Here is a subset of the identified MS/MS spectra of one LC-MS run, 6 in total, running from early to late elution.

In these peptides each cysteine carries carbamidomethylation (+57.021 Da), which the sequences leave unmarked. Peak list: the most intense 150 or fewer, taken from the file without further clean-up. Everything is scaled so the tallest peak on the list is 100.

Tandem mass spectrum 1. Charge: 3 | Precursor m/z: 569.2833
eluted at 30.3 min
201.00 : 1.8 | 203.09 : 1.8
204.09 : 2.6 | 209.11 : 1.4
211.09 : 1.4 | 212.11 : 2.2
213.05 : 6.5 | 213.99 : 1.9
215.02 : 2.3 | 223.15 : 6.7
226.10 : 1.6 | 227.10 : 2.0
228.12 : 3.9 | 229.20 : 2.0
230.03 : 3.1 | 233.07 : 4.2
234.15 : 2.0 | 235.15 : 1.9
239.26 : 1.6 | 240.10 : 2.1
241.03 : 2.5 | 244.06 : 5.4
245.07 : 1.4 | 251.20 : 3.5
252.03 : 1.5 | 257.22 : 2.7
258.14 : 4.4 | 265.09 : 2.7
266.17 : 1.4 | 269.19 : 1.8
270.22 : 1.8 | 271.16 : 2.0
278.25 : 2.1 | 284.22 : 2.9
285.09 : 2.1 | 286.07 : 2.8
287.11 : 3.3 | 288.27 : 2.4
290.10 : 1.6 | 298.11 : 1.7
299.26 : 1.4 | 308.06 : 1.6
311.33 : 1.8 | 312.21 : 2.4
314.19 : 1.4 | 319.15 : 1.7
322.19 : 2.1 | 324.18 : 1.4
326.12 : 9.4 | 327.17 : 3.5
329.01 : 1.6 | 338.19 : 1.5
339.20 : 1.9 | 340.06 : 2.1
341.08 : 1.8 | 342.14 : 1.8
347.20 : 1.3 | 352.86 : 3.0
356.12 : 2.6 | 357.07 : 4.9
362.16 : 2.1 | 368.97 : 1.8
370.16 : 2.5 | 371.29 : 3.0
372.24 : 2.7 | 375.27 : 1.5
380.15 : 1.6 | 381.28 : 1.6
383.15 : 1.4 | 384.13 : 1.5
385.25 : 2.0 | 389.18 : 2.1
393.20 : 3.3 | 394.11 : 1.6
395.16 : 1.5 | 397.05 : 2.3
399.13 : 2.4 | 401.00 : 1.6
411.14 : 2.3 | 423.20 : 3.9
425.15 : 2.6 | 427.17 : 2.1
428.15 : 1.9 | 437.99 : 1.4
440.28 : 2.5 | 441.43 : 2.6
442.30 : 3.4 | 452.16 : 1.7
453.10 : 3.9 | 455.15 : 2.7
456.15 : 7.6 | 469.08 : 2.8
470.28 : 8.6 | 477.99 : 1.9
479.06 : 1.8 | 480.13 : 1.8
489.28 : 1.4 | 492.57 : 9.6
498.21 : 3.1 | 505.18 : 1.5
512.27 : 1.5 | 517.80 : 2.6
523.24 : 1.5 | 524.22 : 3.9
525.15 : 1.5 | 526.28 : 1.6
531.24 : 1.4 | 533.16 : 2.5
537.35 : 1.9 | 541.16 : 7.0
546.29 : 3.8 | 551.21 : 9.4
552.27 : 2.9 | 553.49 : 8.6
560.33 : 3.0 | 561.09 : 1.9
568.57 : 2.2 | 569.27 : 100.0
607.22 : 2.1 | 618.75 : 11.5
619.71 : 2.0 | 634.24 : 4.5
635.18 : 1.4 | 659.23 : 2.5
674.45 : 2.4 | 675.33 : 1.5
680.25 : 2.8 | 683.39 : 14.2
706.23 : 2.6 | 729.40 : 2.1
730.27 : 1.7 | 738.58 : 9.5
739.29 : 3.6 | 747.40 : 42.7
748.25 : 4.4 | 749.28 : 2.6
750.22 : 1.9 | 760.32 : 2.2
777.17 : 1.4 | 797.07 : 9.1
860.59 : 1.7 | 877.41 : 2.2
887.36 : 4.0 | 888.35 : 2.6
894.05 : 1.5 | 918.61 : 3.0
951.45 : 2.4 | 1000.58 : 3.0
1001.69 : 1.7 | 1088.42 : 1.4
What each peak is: y3 at 389.18 | y5 at 634.24 | y9++ at 553.49 | y10++ at 618.75 | y11++ at 683.39 | y11+++ at 456.15 | y12++ at 747.40 | y13++ at 797.07 | b2 at 213.05 | b4 at 470.28 | y12-H2O++ or y12-NH3++ at 738.58 | y5 iso1 at 635.18
Sequence: LVQEMAERDNMTIR
Confidence in the match: 99%
Also possible: none
Modified residues: none

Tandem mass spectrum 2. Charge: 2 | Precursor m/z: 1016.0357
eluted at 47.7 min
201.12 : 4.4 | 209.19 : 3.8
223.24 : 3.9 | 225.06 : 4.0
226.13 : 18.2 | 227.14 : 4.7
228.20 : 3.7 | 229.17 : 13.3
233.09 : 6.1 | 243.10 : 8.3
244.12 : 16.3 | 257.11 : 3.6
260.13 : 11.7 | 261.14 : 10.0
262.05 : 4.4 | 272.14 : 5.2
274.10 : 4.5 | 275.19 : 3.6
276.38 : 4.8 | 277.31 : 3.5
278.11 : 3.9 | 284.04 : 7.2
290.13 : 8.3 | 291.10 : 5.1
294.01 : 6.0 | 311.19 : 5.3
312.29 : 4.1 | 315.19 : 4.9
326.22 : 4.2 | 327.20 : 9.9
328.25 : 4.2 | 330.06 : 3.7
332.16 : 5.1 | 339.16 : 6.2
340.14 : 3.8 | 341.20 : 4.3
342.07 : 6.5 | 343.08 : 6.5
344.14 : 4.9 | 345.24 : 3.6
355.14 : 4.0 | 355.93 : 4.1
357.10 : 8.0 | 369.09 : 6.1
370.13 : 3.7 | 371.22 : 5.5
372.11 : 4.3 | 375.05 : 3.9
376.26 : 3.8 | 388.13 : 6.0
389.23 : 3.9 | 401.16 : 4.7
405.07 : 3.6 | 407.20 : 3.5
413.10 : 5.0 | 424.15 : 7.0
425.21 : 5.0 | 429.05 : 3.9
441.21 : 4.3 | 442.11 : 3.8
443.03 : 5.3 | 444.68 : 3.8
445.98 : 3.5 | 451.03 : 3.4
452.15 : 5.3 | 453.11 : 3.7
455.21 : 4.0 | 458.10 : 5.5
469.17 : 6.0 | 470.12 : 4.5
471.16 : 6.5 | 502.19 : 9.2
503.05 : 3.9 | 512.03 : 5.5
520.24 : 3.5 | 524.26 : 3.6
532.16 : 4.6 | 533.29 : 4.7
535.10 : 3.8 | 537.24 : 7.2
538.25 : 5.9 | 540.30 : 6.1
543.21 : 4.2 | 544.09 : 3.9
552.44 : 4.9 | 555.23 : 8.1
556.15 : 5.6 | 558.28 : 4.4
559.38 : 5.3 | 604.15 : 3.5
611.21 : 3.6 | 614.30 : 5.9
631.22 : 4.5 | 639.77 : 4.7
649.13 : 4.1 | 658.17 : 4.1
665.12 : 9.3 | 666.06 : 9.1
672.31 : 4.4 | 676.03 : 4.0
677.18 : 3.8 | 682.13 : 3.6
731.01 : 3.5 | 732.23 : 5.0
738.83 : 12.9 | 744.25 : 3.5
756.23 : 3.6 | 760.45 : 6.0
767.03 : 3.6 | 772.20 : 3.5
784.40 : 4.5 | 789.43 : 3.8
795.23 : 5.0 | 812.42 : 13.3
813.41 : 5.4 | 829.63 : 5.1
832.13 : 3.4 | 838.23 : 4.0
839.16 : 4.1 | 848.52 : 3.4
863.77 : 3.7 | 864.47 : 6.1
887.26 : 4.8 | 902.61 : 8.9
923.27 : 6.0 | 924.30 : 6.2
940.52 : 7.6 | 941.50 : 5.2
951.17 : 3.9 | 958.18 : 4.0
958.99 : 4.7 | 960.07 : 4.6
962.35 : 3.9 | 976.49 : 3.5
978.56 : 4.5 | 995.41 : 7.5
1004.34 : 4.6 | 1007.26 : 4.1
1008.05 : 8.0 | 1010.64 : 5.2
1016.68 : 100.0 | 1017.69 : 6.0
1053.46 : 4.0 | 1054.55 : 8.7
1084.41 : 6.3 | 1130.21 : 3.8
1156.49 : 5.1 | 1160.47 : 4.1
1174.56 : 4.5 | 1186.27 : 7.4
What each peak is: y2 at 260.13 | y3 at 388.13 | y4 at 502.19 | y5 at 665.12 | y6 at 812.42 | y7 at 940.52 | y8 at 1053.46 | y11++ at 738.83 | b2 at 229.17 | b3 at 357.10 | b5 at 555.23 | b8 at 978.56 | b3-H2O at 339.16 | b5-H2O at 537.24 | a2 at 201.12 | precursor-H2O++ at 1007.26 | y4 iso1 at 503.05 | y6 iso1 at 813.41 | y7 iso1 at 941.50
Sequence: LDKPTPYYLQFYNQLK
Confidence in the match: 99%
Also possible: none
Modified residues: none

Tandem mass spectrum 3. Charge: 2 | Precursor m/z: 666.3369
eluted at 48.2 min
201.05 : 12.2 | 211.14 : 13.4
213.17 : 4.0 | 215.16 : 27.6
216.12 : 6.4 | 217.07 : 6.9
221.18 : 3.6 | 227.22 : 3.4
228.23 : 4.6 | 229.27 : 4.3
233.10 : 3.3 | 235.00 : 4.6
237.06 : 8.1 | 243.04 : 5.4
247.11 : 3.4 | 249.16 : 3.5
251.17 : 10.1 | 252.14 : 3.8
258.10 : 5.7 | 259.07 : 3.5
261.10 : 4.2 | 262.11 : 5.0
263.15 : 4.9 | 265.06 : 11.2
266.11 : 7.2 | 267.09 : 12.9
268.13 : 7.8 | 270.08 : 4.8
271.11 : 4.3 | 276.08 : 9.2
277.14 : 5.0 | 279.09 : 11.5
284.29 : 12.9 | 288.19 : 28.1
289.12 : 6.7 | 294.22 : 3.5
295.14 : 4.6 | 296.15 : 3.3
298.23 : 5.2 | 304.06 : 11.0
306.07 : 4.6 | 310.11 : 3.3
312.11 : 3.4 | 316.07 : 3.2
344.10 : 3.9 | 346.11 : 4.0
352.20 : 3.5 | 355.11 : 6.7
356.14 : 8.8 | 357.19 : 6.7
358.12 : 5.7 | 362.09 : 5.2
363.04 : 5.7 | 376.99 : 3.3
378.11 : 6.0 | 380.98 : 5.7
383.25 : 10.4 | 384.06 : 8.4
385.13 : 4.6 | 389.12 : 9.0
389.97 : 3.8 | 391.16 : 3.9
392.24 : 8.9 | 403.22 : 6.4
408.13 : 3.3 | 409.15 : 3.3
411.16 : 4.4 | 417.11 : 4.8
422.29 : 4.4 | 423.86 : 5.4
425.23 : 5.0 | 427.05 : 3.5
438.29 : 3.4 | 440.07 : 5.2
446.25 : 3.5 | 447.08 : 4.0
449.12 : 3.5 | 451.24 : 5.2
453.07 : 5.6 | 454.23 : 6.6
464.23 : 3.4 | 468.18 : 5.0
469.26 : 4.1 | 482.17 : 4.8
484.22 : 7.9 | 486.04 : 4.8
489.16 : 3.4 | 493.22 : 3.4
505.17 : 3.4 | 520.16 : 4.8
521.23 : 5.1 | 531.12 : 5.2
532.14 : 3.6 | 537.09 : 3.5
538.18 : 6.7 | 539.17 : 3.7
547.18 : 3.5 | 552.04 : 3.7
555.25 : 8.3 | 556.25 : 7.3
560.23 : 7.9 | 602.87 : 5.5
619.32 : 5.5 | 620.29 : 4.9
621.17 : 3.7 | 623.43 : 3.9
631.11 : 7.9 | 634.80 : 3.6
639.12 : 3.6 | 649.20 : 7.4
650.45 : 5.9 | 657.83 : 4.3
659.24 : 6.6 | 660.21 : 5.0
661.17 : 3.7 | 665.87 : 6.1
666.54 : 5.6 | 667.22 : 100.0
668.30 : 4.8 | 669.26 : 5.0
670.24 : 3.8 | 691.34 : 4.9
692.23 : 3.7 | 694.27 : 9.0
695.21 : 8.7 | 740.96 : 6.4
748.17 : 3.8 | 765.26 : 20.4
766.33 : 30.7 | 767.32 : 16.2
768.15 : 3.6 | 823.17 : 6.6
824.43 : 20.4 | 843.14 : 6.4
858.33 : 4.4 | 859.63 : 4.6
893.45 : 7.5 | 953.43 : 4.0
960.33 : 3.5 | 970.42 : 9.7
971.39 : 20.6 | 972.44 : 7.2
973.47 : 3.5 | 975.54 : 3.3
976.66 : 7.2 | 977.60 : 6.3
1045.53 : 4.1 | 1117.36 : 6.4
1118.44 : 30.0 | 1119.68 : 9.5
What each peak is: y2 at 288.19 | y3 at 403.22 | y4 at 531.12 | y5 at 694.27 | y7 at 970.42 | y8 at 1117.36 | b2 at 215.16 | b3 at 362.09 | b3-H2O at 344.10
Sequence: TLFFEYQDIR
Confidence in the match: 90%
Also possible: none
Modified residues: none

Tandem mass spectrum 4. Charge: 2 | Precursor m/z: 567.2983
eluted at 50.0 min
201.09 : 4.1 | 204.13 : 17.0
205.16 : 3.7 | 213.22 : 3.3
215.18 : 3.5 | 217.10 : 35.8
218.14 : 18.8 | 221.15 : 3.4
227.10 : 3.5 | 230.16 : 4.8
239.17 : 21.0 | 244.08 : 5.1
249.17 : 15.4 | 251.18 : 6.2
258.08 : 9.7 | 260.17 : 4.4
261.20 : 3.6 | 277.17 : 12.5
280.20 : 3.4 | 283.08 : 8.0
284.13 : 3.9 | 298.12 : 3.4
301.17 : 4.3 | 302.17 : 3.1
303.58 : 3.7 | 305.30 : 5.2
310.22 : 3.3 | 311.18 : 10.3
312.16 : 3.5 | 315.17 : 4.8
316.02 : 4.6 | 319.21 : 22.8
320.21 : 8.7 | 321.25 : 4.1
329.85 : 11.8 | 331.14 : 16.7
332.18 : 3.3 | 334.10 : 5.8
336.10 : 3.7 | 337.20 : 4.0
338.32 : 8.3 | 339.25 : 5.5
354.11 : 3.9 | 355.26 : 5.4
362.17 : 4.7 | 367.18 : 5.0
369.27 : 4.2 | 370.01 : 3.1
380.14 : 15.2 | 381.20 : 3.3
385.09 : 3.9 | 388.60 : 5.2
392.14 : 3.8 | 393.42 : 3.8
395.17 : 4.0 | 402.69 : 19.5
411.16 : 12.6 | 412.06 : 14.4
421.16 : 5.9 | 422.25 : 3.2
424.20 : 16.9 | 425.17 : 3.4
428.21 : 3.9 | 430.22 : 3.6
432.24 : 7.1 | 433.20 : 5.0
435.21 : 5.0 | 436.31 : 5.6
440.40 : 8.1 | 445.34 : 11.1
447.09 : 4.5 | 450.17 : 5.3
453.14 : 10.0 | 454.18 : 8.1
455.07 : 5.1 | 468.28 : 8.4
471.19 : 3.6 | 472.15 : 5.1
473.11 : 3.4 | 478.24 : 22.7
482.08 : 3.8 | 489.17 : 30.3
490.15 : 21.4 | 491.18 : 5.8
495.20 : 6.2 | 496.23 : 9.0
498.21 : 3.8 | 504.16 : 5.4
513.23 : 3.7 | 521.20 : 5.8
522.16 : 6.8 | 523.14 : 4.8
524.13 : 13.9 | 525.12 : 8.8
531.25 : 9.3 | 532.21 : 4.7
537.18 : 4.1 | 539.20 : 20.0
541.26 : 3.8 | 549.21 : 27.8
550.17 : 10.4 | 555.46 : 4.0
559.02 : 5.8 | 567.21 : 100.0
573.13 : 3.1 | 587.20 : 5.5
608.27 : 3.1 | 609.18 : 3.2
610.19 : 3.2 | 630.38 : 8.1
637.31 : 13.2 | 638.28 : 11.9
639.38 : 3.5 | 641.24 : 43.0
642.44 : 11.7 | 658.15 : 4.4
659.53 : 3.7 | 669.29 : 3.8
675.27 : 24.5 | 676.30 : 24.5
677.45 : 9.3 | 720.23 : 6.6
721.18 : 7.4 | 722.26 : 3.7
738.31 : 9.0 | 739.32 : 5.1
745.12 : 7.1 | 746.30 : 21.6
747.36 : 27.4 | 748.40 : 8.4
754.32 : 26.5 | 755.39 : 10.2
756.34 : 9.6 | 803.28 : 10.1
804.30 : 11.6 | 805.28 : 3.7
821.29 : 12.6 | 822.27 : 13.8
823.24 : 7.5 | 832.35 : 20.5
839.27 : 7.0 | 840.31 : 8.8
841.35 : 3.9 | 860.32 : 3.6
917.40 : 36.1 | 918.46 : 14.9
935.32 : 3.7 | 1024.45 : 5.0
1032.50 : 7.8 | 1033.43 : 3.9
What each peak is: y3 at 331.14 | y4 at 478.24 | y5 at 641.24 | y6 at 754.32 | y7 at 917.40 | y8 at 1032.50 | b2 at 217.10 | b3 at 380.14 | b6 at 803.28 | b3 iso1 at 381.20 | y5 iso1 at 642.44 | y6 iso1 at 755.39 | y7 iso1 at 918.46 | y8 iso1 at 1033.43
Sequence: TDYLYFLAK
Confidence in the match: 99%
Also possible: none
Modified residues: none

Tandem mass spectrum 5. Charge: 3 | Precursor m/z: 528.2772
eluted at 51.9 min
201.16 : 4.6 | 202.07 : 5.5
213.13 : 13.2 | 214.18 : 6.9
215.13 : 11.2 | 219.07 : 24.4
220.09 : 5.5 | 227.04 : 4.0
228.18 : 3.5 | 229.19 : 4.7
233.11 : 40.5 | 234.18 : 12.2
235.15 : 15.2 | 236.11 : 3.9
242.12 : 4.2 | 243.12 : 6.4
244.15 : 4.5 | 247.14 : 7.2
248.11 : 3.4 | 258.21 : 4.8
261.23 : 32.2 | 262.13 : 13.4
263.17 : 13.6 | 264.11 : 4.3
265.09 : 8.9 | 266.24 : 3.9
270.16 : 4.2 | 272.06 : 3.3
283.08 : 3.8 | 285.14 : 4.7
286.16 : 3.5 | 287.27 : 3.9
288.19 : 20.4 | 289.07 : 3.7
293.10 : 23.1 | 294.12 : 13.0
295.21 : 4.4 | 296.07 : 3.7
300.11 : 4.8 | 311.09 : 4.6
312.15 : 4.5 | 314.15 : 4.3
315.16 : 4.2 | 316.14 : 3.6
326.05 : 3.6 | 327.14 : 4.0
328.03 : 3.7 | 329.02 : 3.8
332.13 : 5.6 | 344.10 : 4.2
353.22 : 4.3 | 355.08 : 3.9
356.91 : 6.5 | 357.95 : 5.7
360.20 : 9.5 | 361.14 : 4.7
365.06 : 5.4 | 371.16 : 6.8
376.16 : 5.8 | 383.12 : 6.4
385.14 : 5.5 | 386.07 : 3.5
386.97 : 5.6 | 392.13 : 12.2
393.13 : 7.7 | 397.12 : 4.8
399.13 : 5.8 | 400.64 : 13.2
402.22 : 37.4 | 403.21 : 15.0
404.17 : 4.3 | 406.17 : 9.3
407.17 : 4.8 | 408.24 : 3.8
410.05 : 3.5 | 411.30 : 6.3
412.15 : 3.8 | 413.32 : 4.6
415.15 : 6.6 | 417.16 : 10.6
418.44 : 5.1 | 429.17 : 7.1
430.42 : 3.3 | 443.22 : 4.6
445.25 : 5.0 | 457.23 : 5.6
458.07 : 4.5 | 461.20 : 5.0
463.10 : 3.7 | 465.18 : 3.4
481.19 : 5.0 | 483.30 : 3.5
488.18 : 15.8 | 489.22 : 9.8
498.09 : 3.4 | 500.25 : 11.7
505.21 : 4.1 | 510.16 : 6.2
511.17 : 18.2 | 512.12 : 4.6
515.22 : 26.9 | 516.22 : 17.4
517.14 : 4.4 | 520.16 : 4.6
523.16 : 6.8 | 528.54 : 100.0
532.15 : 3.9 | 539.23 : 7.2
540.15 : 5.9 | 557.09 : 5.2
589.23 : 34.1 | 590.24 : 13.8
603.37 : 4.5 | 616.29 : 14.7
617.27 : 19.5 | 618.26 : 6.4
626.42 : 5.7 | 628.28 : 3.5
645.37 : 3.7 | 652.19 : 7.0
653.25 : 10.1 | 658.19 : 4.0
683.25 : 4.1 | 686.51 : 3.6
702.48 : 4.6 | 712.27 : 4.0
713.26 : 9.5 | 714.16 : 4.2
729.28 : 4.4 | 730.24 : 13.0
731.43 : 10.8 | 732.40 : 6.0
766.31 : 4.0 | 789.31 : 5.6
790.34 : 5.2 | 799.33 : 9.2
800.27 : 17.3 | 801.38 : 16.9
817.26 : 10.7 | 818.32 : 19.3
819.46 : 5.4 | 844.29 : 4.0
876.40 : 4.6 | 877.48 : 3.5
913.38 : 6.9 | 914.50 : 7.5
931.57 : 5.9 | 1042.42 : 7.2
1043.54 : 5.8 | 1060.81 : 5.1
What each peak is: y2 at 288.19 | y3 at 417.16 | y4 at 488.18 | y5 at 589.23 | y6 at 702.48 | y7 at 789.31 | y8 at 876.40 | y11++ at 626.42 | b2 at 219.07 | b3 at 332.13 | b4 at 429.17 | y5 iso1 at 590.24
Sequence: AFLPDYSSITAEIR
Confidence in the match: 99%
Also possible: none
Modified residues: none

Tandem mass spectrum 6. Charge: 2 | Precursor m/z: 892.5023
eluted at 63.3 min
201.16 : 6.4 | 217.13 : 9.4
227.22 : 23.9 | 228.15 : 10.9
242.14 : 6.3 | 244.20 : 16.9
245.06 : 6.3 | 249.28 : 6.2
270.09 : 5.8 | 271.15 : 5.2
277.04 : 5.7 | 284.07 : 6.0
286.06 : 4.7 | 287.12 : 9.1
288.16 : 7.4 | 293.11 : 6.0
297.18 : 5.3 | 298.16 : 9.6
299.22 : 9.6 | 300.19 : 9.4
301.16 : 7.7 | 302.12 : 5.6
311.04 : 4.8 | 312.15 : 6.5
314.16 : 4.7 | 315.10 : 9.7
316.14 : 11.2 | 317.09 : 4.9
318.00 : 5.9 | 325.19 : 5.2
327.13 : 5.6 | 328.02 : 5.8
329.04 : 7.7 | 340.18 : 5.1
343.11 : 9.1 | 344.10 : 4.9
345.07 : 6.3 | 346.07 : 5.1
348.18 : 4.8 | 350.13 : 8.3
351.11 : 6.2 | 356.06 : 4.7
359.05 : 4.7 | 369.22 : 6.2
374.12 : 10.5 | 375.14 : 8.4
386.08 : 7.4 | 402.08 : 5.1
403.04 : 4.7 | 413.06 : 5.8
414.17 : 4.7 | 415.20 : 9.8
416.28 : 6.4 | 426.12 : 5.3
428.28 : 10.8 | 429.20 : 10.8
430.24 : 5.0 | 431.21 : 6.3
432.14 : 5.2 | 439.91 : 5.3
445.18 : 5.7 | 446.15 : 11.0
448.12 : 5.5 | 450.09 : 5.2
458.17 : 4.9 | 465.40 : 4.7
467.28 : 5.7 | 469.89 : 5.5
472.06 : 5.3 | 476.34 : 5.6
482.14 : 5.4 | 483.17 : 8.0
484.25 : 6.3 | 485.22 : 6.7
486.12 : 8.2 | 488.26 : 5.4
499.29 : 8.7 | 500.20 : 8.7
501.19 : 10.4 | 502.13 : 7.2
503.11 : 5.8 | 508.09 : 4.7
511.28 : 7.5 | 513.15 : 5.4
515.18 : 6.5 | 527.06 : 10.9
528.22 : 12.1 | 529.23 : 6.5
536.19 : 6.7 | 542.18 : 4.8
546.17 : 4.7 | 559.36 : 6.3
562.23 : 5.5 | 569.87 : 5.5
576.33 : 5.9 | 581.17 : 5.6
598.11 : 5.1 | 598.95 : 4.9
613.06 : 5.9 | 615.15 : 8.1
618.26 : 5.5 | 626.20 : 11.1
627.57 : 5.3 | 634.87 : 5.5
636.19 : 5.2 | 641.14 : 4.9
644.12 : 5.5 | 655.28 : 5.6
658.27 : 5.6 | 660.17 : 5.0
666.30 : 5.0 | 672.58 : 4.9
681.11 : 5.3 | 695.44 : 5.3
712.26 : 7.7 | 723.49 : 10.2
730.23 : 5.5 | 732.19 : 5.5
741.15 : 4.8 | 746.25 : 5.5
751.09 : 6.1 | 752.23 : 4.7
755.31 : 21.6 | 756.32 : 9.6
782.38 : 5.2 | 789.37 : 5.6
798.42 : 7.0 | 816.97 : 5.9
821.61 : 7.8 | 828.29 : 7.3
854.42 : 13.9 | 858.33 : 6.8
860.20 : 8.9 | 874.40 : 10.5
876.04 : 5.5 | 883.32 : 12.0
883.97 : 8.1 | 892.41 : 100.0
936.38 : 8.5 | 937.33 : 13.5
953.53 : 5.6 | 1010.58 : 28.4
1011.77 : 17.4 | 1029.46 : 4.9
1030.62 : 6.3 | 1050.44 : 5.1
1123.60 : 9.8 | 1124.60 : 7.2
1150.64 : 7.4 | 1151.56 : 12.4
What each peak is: y3 at 359.05 | y5 at 559.36 | y6 at 658.27 | y7 at 755.31 | y8 at 854.42 | y9 at 953.53 | y10 at 1010.58 | y11 at 1123.60 | b2 at 315.10 | b9 at 1029.46 | y2-H2O at 270.09 | b5-NH3 at 644.12 | a2 at 287.12 | a6 at 746.25 | y4 or b3 at 446.15 | precursor-H2O++ at 883.32 | y10 iso1 at 1011.77 | y11 iso1 at 1124.60
Sequence: QWMNTLGVVPVISALR
Confidence in the match: 99%
Also possible: none
Modified residues: none

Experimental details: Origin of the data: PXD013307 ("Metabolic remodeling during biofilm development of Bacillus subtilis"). This one is from Bacillus subtilis subsp. subtilis NCIB 3610 = ATCC 6051 = DSM 10. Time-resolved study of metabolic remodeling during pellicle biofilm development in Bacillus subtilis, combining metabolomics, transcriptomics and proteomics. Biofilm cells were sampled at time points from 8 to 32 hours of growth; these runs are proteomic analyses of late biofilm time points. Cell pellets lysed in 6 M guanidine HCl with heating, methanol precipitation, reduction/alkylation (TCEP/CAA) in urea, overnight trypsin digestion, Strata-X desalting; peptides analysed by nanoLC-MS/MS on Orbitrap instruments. The sample was digested using trypsin. Fragmentation used: HCD. Expect fragment mass errors of up to 0.5 m/z.